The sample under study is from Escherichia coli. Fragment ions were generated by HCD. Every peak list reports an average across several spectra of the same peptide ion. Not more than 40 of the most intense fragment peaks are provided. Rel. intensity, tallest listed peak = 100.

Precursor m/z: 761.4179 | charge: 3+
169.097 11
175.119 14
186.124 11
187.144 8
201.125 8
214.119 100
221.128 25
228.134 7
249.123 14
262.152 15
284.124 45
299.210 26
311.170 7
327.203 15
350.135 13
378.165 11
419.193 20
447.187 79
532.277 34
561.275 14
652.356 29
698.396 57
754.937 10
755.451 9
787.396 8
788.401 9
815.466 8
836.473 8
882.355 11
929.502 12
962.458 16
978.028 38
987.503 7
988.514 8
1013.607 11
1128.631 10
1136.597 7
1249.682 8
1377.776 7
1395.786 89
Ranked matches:
1. GGVIPGEYIPAVDK[Propionamide]GIQEQLK	0.60
Ion assignments: 815.466 y7; 755.451 y13++; 214.119 b3; 327.203 b4; 186.124 a3; 299.210 a4